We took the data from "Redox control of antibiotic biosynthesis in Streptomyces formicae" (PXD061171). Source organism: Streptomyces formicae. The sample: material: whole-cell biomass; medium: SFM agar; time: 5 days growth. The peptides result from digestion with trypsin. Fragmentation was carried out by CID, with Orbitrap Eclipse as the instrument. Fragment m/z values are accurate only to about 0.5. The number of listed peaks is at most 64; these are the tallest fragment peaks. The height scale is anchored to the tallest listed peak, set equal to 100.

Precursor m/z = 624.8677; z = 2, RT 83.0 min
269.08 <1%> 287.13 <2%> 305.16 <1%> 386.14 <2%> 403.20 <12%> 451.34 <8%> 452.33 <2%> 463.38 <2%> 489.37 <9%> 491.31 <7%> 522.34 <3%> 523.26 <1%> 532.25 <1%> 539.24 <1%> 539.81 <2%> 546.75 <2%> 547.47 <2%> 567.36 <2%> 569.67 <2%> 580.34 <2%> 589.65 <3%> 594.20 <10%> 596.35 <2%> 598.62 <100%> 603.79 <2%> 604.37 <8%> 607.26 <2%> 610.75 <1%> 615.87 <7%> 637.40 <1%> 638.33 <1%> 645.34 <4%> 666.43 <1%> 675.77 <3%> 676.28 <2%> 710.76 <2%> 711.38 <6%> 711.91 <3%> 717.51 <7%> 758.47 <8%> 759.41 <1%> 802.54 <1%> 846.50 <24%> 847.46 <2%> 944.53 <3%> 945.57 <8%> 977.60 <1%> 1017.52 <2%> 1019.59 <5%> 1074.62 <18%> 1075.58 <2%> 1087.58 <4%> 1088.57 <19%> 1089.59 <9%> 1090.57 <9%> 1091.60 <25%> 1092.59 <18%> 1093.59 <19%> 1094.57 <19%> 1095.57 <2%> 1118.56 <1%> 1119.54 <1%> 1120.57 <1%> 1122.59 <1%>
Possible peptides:
#1 [+304.2071]-WILEVER (firm)
Elemental formula: C52[13C]7H94N12[15N]2O15
Theoretical neutral mass: 1247.7199 Da
Bonds covered: 6 of 6
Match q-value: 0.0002
Organism: Streptomyces formicae
Measured neutral mass: 1247.721 Da
Order not shown by the fragments: none
Fragment assignments: 403.20 -> y(3) | 463.38 -> a(1) | 491.31 -> b(1) | 604.37 -> b(2) | 615.87 -> precursor-H2O++ | 645.34 -> y(5) | 717.51 -> b(3) | 758.47 -> y(6) | 759.41 -> y(6) M+1 | 846.50 -> b(4) | 847.46 -> b(4) M+1 | 945.57 -> b(5) | 1074.62 -> b(6) | 1075.58 -> b(6) M+1